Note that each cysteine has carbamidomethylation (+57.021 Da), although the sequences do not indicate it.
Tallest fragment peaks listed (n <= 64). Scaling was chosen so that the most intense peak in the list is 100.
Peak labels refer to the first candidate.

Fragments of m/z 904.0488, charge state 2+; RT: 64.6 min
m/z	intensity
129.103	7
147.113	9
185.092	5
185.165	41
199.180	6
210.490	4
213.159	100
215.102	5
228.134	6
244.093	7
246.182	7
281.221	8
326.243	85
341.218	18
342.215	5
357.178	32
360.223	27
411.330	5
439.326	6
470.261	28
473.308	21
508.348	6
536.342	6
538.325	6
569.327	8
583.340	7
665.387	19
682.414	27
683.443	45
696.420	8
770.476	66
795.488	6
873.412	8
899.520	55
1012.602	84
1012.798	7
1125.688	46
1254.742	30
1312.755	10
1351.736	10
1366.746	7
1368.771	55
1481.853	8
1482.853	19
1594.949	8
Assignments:
213.159,b2
326.243,b3
1012.602,y9
770.476,y7
1368.771,y12
899.520,y8
1125.688,y10
683.443,y6
185.165,a2
357.178,int. LNE
470.261,int. LLNE
682.414,b6
360.223,y3
473.308,y4
665.387,b6-NH3
341.218,int. LLN
1351.736,y12-NH3
147.113,y1
1594.949,y14
1481.853,y13
246.182,y2
244.093,int. NE
129.103,y1-H2O
439.326,b4
536.342,b5-NH3
228.134,int. LN
411.330,a4
342.215,y3-H2O
185.092,int. SP
Candidate: IVLLNEILESPILNVK, 99%
PTMs: none
Chemical formula: C84H147N19O24
Monoisotopic mass: 1806.0866 Da
Mass error: -2.0 ppm
Backbone bonds with an ion: 12 of 15
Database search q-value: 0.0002
Order taken from the database: I1-V2, N5-E6, P11-I12

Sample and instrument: Comparative proteomics of salivary glands from two phytophagous stink bugs, the invasive brown marmorated stink bug and the native southern green stink bug, to characterise salivary proteins potentially involved in plant-insect interactions. Salivary glands were dissected from mature females of each species and analysed by LC-MS/MS. Sample details: material: salivary glands (mature females); extract: soluble protein, trypsin digest. For digestion, trypsin was used. The data come from Q Exactive Plus.